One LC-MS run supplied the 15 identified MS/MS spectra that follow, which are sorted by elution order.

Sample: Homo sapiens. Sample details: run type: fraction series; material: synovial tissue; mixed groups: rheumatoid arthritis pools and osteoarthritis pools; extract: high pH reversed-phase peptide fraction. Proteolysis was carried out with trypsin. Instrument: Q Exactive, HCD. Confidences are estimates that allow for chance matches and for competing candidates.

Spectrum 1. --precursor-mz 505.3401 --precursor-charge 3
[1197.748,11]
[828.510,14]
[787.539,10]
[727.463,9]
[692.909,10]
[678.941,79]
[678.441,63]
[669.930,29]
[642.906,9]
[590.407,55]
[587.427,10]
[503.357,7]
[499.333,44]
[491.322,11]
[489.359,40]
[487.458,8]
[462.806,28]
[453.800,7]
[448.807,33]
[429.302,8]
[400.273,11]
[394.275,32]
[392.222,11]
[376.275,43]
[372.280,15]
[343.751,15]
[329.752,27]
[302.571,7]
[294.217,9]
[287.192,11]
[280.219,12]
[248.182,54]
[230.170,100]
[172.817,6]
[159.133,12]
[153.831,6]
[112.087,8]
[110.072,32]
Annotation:
376.275  y1
489.359  y2
590.407  y3
727.463  y4
828.510  y5
587.427  b1
294.217  b1^2
343.751  b2^2
787.539  b3
394.275  b3^2
462.806  b4^2
287.192  y3-NH3^2
453.800  b4-H2O^2
499.333  parent-H2O^3
110.072  imm. H
230.170  cleaved tag
What it could be:
- [TMT6plex]-K[TMT6plex]VTHTLK[TMT6plex]: 99%

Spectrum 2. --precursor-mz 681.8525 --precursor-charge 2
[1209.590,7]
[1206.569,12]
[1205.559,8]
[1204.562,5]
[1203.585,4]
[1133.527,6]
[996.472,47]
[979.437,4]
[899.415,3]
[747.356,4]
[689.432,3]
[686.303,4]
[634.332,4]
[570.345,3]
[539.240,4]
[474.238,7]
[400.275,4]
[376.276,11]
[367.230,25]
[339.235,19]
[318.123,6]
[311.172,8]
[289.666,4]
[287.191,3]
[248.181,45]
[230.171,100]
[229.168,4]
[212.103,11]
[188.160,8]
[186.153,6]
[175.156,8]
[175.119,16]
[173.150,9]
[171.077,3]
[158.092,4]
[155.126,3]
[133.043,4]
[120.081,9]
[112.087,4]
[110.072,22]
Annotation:
175.119  y1
539.240  y4
686.303  y5
899.415  y7
996.472  y8
367.230  b1
158.092  y1-NH3
318.123  y2-NH3
979.437  y8-NH3
339.235  a1
311.172  int(PNV)
110.072  imm. H
112.087  imm. R-NH3
120.081  imm. F
133.043  imm. C(cam)
230.171  cleaved tag
What it could be:
- [TMT6plex]-HPNVFGFC[Carbamidomethyl]R: 99%

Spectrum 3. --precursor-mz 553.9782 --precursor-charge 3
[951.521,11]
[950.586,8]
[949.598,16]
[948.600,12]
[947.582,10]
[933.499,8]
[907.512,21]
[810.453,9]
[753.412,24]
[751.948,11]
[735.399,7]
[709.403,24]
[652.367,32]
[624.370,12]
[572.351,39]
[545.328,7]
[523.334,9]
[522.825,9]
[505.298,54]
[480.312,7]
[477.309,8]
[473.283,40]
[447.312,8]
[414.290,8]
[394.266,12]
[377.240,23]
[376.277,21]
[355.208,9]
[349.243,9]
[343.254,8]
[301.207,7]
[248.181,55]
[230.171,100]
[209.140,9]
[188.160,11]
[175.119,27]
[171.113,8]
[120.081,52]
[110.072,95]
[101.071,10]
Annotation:
175.119  y1
473.283  y4
572.351  y5
709.403  y6
355.208  y6^2
810.453  y7
907.512  y8
377.240  b1
505.298  b2
652.367  b3
753.412  b4
951.521  b6
735.399  b4-H2O
933.499  b6-H2O
349.243  a1
477.309  a2
624.370  a3
171.113  int(GL)
101.071  imm. Q
110.072  imm. H
120.081  imm. F
230.171  cleaved tag
What it could be:
- [TMT6plex]-FQFTPTHVGLQR: 99%

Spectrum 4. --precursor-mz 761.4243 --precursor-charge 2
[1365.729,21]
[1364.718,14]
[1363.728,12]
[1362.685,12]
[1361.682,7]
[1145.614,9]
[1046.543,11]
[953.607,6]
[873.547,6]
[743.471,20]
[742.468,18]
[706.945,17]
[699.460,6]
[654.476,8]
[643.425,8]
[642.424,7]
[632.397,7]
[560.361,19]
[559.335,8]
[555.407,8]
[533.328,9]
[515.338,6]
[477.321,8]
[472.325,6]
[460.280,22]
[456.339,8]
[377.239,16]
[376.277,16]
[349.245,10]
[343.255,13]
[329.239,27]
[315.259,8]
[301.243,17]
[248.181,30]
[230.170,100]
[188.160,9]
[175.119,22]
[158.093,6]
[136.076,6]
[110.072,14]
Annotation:
175.119  y1
1046.543  y9
1145.614  y10
377.239  b1
533.328  b3
632.397  b4
873.547  b6
158.093  y1-NH3
349.245  a1
230.170  cleaved tag
What it could be:
- [TMT6plex]-FVGVQLC[Carbamidomethyl]NSLR: 99%

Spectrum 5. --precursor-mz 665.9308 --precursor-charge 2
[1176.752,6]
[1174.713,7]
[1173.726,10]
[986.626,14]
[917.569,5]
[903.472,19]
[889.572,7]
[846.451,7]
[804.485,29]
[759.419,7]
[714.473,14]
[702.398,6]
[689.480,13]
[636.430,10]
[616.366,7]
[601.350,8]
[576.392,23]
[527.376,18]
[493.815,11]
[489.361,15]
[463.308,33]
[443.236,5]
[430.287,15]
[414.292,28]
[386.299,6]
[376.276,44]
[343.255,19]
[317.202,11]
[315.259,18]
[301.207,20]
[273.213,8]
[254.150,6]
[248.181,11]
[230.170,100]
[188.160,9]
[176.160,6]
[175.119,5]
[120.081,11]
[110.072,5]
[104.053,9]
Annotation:
376.276  y1
489.361  y2
804.485  y5
917.569  y6
301.207  b1
414.292  b2
527.376  b3
273.213  a1
386.299  a2
104.053  imm. M
230.170  cleaved tag
What it could be:
- [TMT6plex]-ALLPSMIK[TMT6plex]: 98%

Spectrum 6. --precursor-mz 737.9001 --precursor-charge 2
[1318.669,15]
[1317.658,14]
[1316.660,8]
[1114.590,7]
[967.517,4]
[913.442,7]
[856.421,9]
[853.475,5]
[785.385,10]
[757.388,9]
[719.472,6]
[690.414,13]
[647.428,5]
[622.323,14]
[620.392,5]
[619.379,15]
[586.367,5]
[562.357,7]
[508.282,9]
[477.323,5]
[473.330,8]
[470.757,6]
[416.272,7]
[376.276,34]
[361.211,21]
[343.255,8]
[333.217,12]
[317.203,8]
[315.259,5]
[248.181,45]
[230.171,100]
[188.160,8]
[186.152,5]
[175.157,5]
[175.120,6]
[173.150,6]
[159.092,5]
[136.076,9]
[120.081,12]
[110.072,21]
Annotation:
376.276  y1
562.357  y2
619.379  y3
690.414  y4
853.475  y5
967.517  y6
1114.590  y7
361.211  b1
508.282  b2
622.323  b3
785.385  b4
856.421  b5
913.442  b6
333.217  a1
757.388  a4
120.081  imm. F
136.076  imm. Y
159.092  imm. W
230.171  cleaved tag
What it could be:
- [TMT6plex]-MFNYAGWK[TMT6plex]: 99%

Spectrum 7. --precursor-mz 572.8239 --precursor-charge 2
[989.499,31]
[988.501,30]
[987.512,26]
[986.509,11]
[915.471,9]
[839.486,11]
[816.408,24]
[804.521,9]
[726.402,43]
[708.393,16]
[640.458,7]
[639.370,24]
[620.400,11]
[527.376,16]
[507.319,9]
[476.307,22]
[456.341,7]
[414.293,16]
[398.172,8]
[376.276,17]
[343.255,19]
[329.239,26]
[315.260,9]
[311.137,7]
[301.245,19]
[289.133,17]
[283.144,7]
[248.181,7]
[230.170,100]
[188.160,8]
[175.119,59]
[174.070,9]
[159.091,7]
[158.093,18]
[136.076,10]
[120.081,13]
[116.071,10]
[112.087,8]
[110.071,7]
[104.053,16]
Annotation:
175.119  y1
816.408  y6
329.239  b1
476.307  b2
639.370  b3
726.402  b4
839.486  b5
158.093  y1-NH3
289.133  y2-NH3
708.393  b4-H2O
301.245  a1
283.144  int(FY-CO)
311.137  int(FY)
398.172  int(FYS)
104.053  imm. M
112.087  imm. R-NH3
120.081  imm. F
136.076  imm. Y
230.170  cleaved tag
What it could be:
- [TMT6plex]-VFYSLMR: 99%

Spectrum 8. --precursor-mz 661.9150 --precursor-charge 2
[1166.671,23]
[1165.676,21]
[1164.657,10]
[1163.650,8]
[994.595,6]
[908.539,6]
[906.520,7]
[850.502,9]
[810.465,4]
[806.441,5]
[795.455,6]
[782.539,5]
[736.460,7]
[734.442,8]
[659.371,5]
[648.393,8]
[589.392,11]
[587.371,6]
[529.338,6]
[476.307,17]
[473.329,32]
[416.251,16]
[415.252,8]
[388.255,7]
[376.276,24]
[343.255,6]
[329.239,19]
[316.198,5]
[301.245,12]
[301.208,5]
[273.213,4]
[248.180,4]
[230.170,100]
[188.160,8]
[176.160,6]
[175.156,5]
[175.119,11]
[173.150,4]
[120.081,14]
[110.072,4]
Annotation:
376.276  y1
473.329  y2
587.371  y3
734.442  y4
994.595  y6
329.239  b1
476.307  b2
589.392  b3
736.460  b4
850.502  b5
301.245  a1
120.081  imm. F
230.170  cleaved tag
What it could be:
- [TMT6plex]-VFIFNPK[TMT6plex]: 99%

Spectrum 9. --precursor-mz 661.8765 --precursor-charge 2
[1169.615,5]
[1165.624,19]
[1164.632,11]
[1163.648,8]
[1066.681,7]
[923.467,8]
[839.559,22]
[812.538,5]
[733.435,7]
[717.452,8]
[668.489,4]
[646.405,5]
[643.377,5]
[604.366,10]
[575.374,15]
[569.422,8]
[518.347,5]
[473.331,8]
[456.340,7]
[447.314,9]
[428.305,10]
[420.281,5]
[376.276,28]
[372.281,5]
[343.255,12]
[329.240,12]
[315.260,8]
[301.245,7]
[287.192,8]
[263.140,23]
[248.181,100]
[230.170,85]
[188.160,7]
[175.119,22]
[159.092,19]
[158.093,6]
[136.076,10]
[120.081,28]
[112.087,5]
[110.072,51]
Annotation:
175.119  y1
923.467  y8
287.192  b1
604.366  b4
717.452  b5
158.093  y1-NH3
372.281  a2
112.087  imm. R-NH3
120.081  imm. F
159.092  imm. W
230.170  cleaved tag
What it could be:
- [TMT6plex]-GIGFLTSGWR: 99%

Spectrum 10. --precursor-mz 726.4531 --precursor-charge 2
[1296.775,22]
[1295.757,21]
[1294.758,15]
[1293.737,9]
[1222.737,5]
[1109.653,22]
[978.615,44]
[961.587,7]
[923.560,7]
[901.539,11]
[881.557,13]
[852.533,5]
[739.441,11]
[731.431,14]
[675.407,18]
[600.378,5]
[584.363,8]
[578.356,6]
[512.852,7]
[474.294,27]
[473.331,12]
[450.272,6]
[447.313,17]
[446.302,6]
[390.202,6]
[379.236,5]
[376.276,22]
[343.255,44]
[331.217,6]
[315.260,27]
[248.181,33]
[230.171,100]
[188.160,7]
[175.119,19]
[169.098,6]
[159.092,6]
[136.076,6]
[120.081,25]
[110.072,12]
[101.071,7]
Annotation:
175.119  y1
600.378  y5
881.557  y8
978.615  y9
1109.653  y10
343.255  b1
474.294  b2
739.441  b5
852.533  b6
923.560  b7
961.587  y9-NH3
315.260  a1
446.302  a2
379.236  int(PPAL)
450.272  int(PPALA)
101.071  imm. Q
230.171  cleaved tag
What it could be:
- [TMT6plex]-IMPPALALQLR: 99%

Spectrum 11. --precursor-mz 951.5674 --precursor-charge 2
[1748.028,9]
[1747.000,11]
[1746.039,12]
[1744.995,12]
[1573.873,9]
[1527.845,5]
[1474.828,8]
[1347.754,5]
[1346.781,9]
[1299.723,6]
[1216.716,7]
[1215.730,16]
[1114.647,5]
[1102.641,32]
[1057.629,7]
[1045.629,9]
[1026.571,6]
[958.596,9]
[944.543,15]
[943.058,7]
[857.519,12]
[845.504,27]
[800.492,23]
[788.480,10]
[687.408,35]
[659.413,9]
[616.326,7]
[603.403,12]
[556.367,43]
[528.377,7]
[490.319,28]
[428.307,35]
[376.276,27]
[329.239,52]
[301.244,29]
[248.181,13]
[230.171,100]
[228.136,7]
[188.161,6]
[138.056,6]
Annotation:
376.276  y1
490.319  y2
603.403  y3
788.480  y5
845.504  y6
958.596  y7
1045.629  y8
1102.641  y9
1215.730  y10
1346.781  y11
1474.828  y12
329.239  b1
428.307  b2
556.367  b3
687.408  b4
800.492  b5
857.519  b6
944.543  b7
1057.629  b8
1114.647  b9
1299.723  b11
301.244  a1
528.377  a3
659.413  a4
943.058  parent-NH3^2
228.136  int(VQ)
230.171  cleaved tag
What it could be:
- [TMT6plex]-VVQMLGSLGGQINK[TMT6plex]: 99%

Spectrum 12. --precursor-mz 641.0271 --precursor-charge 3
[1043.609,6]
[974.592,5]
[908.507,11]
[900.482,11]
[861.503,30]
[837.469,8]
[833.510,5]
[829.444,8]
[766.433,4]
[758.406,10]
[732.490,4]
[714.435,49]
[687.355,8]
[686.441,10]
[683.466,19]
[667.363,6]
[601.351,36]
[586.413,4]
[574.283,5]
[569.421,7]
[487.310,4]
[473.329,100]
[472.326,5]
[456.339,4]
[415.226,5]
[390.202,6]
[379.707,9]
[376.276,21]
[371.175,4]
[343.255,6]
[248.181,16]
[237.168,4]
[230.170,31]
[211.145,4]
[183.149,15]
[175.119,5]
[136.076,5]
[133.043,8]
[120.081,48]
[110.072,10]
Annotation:
175.119  y1
667.363  y6
766.433  y7
837.469  y8
908.507  y9
390.202  b1
574.283  b3
758.406  b5
829.444  b6
900.482  b7
110.072  imm. H
133.043  imm. C(cam)
230.170  cleaved tag
What it could be:
- [TMT6plex]-C[Carbamidomethyl]PSIAAAIAAVNALHGR: 99%

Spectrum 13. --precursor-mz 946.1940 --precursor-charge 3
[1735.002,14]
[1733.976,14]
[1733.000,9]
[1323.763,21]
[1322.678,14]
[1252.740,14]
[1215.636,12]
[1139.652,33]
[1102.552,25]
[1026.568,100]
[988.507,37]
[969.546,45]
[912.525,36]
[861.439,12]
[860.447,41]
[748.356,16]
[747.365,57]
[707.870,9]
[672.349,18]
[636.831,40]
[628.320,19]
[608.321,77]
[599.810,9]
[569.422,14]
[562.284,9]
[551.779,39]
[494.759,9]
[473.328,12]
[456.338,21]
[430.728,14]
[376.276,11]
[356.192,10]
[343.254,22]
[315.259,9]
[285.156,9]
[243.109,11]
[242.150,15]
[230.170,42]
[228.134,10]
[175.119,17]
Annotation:
175.119  y1
912.525  y9
969.546  y10
1026.568  y11
1139.652  y12
1252.740  y13
1323.763  y14
562.284  b4
747.365  b6
860.447  b7
988.507  b8
1102.552  b9
1215.636  b10
228.134  int(NL)
242.150  int(QL)
243.109  int(QN)
285.156  int(NLG)
356.192  int(LQN)
230.170  cleaved tag
What it could be:
- [TMT6plex]-GMGSGQLQNLGAAVAILGGPGTVQGVVR: 90%

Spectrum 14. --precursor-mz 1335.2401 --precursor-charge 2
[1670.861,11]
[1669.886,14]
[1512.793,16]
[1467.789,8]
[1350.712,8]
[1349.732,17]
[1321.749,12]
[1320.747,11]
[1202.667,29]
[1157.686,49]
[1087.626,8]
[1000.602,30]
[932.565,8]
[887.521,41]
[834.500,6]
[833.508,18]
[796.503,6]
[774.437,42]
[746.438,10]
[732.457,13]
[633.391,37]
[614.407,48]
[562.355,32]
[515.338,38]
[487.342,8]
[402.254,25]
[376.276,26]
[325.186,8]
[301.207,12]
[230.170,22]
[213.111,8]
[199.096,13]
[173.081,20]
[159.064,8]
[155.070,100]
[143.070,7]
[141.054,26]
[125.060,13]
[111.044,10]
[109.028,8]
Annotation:
376.276  y1
562.355  y2
633.391  y3
732.457  y4
833.508  y5
1157.686  y9
1320.747  y10
1669.886  y13
301.207  b1
402.254  b2
515.338  b3
614.407  b4
774.437  b5
887.521  b6
1000.602  b7
1202.667  b9
1349.732  b10
1512.793  b11
487.342  a3
746.438  a5
325.186  int(PGAV)
230.170  cleaved tag
1321.749  y10+i
What it could be:
- [TMT6plex]-ATLVC[Carbamidomethyl]LISDFYPGAVTVAWK[TMT6plex]: 99%

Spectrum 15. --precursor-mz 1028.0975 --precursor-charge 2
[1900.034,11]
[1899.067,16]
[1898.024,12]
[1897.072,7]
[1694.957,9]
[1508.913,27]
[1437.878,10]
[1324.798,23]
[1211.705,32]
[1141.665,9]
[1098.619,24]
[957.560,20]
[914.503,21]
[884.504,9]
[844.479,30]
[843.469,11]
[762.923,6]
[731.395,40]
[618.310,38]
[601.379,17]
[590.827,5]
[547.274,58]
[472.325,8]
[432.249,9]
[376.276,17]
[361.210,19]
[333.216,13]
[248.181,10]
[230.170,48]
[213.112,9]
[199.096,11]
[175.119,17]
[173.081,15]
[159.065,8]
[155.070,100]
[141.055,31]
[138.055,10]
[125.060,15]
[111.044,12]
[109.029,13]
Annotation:
175.119  y1
472.325  y4
843.469  y8
914.503  y9
1098.619  y11
1211.705  y12
1324.798  y13
1437.878  y14
1508.913  y15
1694.957  y17
361.210  b1
432.249  b2
547.274  b3
618.310  b4
731.395  b5
844.479  b6
957.560  b7
333.216  a1
230.170  cleaved tag
What it could be:
- [TMT6plex]-MADAIILAIAGGQELLAR: 99%